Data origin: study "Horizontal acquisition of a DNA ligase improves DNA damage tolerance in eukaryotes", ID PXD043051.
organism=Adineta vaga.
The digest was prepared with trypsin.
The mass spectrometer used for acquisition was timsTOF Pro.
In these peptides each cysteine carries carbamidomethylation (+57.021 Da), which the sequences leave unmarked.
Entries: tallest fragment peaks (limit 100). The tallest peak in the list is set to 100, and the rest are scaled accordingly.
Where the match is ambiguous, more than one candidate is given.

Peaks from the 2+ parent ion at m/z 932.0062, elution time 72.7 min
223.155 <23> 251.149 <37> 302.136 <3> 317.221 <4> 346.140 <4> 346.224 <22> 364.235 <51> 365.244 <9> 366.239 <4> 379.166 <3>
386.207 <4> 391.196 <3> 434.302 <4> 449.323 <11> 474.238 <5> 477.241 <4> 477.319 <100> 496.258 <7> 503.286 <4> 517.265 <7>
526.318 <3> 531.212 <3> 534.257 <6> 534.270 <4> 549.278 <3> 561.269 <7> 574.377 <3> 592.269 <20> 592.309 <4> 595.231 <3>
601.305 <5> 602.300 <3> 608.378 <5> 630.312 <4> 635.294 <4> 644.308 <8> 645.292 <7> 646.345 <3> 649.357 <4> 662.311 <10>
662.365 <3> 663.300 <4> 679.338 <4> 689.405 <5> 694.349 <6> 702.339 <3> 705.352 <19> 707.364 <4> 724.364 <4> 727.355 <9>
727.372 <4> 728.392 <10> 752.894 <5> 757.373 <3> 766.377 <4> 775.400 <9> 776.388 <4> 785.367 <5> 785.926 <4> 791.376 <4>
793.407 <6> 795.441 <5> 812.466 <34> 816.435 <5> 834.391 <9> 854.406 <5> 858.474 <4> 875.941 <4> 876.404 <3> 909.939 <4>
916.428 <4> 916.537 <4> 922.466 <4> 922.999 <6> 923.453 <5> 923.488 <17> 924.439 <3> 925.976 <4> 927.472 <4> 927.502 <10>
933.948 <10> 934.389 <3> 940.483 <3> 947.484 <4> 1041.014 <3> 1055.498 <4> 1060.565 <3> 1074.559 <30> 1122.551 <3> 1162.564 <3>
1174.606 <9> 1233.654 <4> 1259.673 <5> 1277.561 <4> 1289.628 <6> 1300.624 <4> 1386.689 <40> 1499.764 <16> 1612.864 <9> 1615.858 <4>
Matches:
1. HIILPDNLLELSSNER | 0.99
PTMs: none
Formula: C81H135N23O27
Calculated monoisotopic mass: 1861.9898 Da
Precursor error: +4.3 ppm
Explained intensity: 50%
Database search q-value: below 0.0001
Neutral mass: 1861.998 Da
Residues whose order the peaks leave open: H1-I2, S12-R16
Marked peaks: 223.155 (a2), 251.149 (b2), 346.224 (b3-H2O), 364.235 (b3), 449.323 (a4), 474.238 (y8 2+), 477.319 (b4), 574.377 (b5), 592.269 (y5), 689.405 (b6), 705.352 (y6), 834.391 (y7), 916.537 (b8), 922.999 (precursor-H2O 2+), 923.488 (precursor-NH3 2+), 947.484 (y8), 1060.565 (y9), 1174.606 (y10), 1289.628 (y11), 1386.689 (y12), 1499.764 (y13), 1612.864 (y14)